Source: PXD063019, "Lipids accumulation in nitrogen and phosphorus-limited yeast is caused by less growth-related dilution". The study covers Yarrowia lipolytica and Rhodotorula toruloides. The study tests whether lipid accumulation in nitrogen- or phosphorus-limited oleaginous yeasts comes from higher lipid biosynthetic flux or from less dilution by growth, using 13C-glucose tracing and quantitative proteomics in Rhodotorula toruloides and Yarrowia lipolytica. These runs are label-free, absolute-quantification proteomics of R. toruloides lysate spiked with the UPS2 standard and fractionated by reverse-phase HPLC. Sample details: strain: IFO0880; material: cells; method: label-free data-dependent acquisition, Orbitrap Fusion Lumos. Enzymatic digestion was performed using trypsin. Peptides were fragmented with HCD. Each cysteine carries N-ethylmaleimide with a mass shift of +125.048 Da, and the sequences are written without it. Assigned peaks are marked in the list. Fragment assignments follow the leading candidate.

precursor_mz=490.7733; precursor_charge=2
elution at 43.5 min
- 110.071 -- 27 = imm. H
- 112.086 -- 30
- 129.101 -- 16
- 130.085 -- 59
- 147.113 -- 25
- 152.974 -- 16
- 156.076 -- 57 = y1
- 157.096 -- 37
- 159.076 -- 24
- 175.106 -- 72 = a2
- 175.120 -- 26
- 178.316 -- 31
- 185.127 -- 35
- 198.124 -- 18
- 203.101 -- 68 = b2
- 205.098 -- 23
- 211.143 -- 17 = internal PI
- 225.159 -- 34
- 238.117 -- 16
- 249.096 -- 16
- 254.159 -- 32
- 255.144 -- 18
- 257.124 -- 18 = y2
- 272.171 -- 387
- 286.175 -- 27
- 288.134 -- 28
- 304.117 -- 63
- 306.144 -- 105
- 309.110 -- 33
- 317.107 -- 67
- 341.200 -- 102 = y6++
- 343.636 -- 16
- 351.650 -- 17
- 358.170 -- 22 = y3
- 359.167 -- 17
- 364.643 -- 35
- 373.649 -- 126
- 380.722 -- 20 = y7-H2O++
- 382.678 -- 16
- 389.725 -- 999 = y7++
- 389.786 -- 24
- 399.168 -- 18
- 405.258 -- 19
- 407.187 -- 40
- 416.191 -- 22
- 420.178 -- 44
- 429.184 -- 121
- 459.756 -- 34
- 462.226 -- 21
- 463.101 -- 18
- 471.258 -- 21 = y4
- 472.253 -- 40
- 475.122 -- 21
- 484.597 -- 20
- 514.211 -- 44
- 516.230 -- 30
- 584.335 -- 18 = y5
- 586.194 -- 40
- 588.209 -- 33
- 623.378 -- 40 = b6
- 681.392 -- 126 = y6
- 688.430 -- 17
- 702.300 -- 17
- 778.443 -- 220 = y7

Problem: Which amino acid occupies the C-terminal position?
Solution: Histidine, symbol H.

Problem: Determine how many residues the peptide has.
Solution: Its length is 9 residues.

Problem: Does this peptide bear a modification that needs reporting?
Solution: No, none to report.

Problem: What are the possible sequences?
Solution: TTPPILTTH
Match confidence: 99%

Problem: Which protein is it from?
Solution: argininosuccinate lyase (FGENESH: predicted gene_17.56, A0A0K3CRK9, Rhodotorula toruloides), residues 53 to 61 (not unique: other genes encoding it, 1).

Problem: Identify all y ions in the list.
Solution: y1, y2, y3, y4, y5, y6 and y7.

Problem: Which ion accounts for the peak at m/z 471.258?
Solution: Ion: y4. m/z: 471.258. Corresponds to the last 4 residues (LTTH), charge 1+.

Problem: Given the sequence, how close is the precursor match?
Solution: Theory gives m/z 490.7742; the error is then -1.8 ppm.